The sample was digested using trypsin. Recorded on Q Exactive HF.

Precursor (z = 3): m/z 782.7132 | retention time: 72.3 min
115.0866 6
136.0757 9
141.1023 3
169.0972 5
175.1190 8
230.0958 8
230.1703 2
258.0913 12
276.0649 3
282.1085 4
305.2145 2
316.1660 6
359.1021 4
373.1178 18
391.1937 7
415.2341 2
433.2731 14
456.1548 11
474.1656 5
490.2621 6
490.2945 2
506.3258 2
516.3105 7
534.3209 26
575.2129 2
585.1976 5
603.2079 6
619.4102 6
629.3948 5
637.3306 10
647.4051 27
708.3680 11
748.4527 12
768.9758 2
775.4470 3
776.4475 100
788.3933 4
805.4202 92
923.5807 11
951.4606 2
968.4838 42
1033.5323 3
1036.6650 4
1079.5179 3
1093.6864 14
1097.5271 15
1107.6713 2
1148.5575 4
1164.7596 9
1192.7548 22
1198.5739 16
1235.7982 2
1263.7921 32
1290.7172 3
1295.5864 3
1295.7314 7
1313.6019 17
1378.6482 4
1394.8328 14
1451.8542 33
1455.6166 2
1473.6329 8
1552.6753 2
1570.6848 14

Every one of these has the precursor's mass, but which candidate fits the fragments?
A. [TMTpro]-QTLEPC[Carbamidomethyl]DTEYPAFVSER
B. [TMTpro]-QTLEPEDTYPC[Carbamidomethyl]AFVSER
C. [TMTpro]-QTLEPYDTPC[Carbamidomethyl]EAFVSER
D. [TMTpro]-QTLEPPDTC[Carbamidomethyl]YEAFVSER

Selected: A, [TMTpro]-QTLEPC[Carbamidomethyl]DTEYPAFVSER. In terms of matched b and y ions, the counts are 19 for A, 11 for B, 11 for C and 11 for D.

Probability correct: 0.99
Annotated peaks: 175.1190 = y1+ | 391.1937 = y3+ | 490.2621 = y4+ | 637.3306 = y5+ | 708.3680 = y6+ | 805.4202 = y7+ | 968.4838 = y8+ | 1097.5271 = y9+ | 1198.5739 = y10+ | 1313.6019 = y11+ | 1473.6329 = y12+ | 1570.6848 = y13+ | 433.2731 = b1+ | 534.3209 = b2+ | 647.4051 = b3+ | 776.4475 = b4+ | 1033.5323 = b6+ | 1148.5575 = b7+ | 1378.6482 = b9+ | 788.3933 = y7-NH3+ | 951.4606 = y8-NH3+ | 1079.5179 = y9-H2O+ | 1295.5864 = y11-H2O+ | 1455.6166 = y12-H2O+ | 1552.6753 = y13-H2O+ | 516.3105 = b2-H2O+ | 629.3948 = b3-H2O+ | 506.3258 = a2+ | 619.4102 = a3+ | 748.4527 = a4+ | 141.1023 = internal PA-CO | 169.0972 = internal PA | 230.0958 = internal PC[Carbamidomethyl]-CO | 258.0913 = internal PC[Carbamidomethyl] | 276.0649 = internal C[Carbamidomethyl]D | 316.1660 = internal PAF | 373.1178 = internal PC[Carbamidomethyl]D | 415.2341 = internal PAFV | 474.1656 = internal PC[Carbamidomethyl]DT | 603.2079 = internal PC[Carbamidomethyl]DTE | 136.0757 = Imm-Y | 305.2145 = tag ion